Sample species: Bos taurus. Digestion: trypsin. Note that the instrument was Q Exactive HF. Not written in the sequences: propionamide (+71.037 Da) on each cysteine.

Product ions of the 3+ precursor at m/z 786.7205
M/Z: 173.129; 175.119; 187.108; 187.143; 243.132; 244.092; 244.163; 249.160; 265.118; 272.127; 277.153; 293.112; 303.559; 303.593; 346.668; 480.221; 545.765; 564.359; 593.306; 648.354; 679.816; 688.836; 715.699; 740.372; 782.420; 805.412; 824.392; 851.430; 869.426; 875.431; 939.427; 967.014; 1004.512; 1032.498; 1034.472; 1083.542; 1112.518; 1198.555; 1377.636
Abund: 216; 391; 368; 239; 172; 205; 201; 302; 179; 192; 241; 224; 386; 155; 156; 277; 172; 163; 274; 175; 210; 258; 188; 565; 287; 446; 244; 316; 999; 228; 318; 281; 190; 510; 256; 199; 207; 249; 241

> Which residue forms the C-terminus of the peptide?
R, arginine.

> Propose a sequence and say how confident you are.
LRPDVNSSYQDTLEFLM[Oxidation]ASR, probability 99%

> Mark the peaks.
175.119 y1, 243.132 internal LE, 244.092 internal QD, 480.221 y4, 593.306 y5, 679.816 b12-H2O++, 688.836 b12++, 740.372 y6, 782.420 b7, 805.412 y7-CH4SO, 851.430 b8-H2O, 869.426 y7, 1004.512 a9, 1032.498 b9, 1083.542 y9, 1198.555 y10

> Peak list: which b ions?
b7, b9 and b12.